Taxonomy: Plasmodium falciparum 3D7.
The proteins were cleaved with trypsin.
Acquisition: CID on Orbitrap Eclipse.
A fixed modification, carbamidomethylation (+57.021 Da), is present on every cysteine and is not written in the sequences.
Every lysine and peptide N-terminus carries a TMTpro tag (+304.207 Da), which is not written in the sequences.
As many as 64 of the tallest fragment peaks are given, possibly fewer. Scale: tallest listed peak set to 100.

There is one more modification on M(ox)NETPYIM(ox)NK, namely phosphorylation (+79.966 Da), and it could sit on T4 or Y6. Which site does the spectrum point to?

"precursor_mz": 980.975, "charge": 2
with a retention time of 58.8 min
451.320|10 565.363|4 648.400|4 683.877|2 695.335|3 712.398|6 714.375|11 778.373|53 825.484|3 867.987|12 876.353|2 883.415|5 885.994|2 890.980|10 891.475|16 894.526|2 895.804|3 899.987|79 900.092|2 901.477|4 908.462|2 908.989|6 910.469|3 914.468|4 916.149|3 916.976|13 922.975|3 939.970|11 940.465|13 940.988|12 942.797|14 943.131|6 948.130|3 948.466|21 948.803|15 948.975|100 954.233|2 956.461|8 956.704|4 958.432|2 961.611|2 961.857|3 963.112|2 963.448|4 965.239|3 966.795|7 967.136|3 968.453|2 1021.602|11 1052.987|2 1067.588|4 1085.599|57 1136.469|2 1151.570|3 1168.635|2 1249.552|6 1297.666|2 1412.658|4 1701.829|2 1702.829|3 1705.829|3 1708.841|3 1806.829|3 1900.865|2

The peptide is M(ox)NET(ph)PYIM(ox)NK, with the modification on T4. A fit to b4 at 876.353 and y6 at 1085.599 is obtained with T4 and not with Y6.

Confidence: very strong, 99%
Fragment annotation: 948.975: p-CH4SO++, 1085.599: y6, 778.373: b4-H3PO4, 1021.602: y6-CH4SO, 451.320: y1, 1249.552: b7, 712.398: y3, 648.400: y3-CH4SO, 1412.658: b9-H3PO4, 565.363: y2, 695.335: b3, 1151.570: b7-H3PO4, 825.484: y4, 1168.635: y7-H3PO4, 1136.469: b6, 876.353: b4